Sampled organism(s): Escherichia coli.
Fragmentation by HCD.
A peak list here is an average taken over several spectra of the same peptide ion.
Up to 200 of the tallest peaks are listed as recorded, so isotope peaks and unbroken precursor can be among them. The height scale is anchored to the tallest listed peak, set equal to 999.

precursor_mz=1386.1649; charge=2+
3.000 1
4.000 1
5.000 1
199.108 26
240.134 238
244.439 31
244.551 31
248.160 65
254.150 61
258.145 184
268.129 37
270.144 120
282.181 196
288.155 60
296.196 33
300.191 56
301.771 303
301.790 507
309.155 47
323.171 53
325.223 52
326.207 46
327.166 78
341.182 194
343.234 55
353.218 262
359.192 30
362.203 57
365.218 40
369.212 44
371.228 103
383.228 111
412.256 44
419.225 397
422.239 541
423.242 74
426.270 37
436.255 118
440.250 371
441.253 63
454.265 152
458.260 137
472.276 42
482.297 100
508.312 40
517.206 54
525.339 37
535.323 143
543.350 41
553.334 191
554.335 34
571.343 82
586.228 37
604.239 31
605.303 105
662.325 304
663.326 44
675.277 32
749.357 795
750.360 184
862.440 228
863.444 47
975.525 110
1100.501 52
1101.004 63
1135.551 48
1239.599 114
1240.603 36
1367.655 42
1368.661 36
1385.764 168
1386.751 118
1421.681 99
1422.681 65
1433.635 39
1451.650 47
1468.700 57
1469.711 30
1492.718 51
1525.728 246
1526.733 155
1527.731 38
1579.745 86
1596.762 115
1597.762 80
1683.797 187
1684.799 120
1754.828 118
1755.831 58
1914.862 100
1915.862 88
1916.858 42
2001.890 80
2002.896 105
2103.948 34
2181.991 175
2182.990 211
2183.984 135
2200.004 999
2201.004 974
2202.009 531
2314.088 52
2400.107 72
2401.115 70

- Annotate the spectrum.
  240.134 b3-H2O; 248.160 y2; 258.145 b3; 270.144 int(SIS-H2O); 288.155 int(SIS); 343.234 a4; 353.218 b4-H2O; 359.192 int(ASIS); 362.203 y3; 371.228 b4; 419.225 y4; 440.250 b5-H2O; 441.253 b5-H2O isotope; 458.260 b5; 517.206 int(PTSC(+57.02)A); 543.350 a6; 553.334 b6-H2O; 554.335 b6-H2O isotope; 571.343 b6; 604.239 int(PTSC(+57.02)AS); 605.303 y5; 662.325 y6; 663.326 y6 isotope; 749.357 y7; 750.360 y7 isotope; 862.440 y8; 863.444 y8 isotope; 975.525 y9; 1579.745 y14-H2O

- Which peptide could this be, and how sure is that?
  VASISLPTSC(+57.02)ASAGTQC(+162.05)LISGWGNTK
Reliability: 0.99

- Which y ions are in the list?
  y2, y3, y4, y5, y6, y7, y8 and y9.

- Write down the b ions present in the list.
  b3, b4, b5 and b6.

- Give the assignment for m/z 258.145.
  m/z 258.145 is assigned as b3, that is, the first 3 residues (VAS), charge 1+.